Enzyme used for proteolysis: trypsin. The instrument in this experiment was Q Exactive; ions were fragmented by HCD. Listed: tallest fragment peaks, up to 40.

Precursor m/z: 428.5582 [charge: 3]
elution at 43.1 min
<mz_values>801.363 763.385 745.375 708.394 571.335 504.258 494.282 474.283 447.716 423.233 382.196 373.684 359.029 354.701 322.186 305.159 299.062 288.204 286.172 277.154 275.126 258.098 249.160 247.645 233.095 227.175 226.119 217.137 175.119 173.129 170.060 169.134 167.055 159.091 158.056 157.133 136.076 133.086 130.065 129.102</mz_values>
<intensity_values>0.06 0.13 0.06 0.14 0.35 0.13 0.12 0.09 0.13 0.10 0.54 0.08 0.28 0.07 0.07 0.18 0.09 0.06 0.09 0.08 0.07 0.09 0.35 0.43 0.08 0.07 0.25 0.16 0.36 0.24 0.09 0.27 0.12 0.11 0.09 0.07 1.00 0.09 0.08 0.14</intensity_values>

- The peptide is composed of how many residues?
  10 residues.

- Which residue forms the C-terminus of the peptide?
  Arginine [R].

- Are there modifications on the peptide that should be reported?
  Nope.

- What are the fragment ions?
  y1: 175.12
y3: 494.28
y3++: 247.65
y4++: 305.16
y6: 763.39
y6++: 382.20
y7++: 447.72
y8++: 504.26
b2: 277.15
y6-H2O: 745.38
y6-NH3++: 373.68
a2: 249.16
internal-LL: 227.18
immonium Y: 136.08

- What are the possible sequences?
  YLLMPGDYRR
Confidence in the match: almost certain

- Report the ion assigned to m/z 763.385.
  m/z: 763.385 | Ion: y6 | Description: the last 6 residues (PGDYRR), charge 1+

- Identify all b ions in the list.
  b2.